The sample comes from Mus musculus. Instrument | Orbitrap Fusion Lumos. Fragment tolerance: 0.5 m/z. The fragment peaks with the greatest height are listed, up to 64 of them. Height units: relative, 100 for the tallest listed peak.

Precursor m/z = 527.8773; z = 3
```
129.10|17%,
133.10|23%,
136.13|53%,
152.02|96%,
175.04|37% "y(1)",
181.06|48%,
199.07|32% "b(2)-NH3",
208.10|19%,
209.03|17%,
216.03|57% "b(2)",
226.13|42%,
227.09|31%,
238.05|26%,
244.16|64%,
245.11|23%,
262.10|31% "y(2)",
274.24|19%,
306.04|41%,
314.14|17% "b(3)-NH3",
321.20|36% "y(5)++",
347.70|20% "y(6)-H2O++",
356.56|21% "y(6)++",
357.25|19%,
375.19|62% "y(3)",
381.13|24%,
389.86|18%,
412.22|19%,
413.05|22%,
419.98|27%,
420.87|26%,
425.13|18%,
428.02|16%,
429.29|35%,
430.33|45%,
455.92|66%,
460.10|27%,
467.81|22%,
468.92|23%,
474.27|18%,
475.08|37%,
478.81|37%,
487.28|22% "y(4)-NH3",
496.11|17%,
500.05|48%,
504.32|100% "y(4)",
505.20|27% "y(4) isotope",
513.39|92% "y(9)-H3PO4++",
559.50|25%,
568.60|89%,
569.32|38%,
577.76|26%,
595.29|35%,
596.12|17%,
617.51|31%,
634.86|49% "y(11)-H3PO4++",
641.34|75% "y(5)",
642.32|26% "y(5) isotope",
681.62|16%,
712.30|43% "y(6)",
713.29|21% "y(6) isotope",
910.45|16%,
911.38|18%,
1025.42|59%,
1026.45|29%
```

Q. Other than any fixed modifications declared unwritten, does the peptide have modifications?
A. Yes, it carries phosphorylation on S6.

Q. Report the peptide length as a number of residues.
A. Its length is 13 residues.

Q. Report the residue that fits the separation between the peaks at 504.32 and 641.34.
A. The match is histidine (H): gap 137.02, residue mass 137.06.

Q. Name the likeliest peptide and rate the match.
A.
- SQDQDS[Phospho]EAHELSR (high)